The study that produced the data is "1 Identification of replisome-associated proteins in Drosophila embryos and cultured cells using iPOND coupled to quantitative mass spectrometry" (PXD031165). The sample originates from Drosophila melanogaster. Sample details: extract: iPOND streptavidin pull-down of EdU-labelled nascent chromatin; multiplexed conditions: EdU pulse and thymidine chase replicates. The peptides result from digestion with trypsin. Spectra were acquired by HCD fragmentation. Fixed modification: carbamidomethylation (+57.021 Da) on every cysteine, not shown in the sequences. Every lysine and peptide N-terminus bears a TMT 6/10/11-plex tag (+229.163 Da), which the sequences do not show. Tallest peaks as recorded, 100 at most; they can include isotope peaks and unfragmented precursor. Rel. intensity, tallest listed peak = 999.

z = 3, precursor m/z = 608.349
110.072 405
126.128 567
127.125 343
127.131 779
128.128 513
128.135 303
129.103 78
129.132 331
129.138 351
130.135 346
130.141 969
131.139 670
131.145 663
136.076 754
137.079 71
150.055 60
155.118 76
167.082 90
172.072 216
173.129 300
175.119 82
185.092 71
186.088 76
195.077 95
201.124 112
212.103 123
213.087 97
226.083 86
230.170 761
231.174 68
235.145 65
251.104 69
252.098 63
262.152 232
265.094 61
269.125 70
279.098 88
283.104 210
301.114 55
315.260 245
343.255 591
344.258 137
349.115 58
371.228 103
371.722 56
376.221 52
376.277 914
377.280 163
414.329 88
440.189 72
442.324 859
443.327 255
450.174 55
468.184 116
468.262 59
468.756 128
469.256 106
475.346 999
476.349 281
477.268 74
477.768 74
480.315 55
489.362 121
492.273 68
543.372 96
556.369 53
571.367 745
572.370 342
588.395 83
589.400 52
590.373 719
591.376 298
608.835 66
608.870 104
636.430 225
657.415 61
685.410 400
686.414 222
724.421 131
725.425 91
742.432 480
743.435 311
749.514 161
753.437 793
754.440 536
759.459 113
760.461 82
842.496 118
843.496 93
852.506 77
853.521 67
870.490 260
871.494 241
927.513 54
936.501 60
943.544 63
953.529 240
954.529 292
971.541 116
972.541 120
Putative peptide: IVENGQTVYDVK (prob. 99%)
Matched intensity: 82%; Bond coverage: 11 of 11; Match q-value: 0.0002; Neutral mass: 1822.025 Da
Peaks accounted for:
- tag reporter, 126.128
- tag reporter, 127.125
- tag reporter, 127.131
- tag reporter, 128.128
- tag reporter, 128.135
- tag reporter, 129.132
- tag reporter, 129.138
- tag reporter, 130.135
- tag reporter, 130.141
- tag reporter, 131.139
- tag reporter, 131.145
- immonium Y, 136.076
- immonium Y M+1, 137.079
- int(NG), 172.072
- int(TV-CO), 173.129
- int(GQ), 186.088
- int(TV), 201.124
- intact tag, 230.170
- intact tag M+1, 231.174
- int(YD-CO), 251.104
- int(YD), 279.098
- int(ENG-H2O), 283.104
- int(ENG), 301.114
- a1, 315.260
- b1, 343.255
- b1 M+1, 344.258
- y1, 376.277
- y1 M+1, 377.280
- a2, 414.329
- b2, 442.324
- b2 M+1, 443.327
- y2, 475.346
- y2 M+1, 476.349
- a3, 543.372
- b3, 571.367
- b3 M+1, 572.370
- y3, 590.373
- y3 M+1, 591.376
- a4, 657.415
- b4, 685.410
- b4 M+1, 686.414
- b5-H2O, 724.421
- b5-H2O M+1, 725.425
- b5, 742.432
- b5 M+1, 743.435
- y4, 753.437
- y4 M+1, 754.440
- a6, 842.496
- a6 M+1, 843.496
- y5, 852.506
- b6, 870.490
- b6 M+1, 871.494
- a7, 943.544
- b7-H2O, 953.529
- b7, 971.541
- b7 M+1, 972.541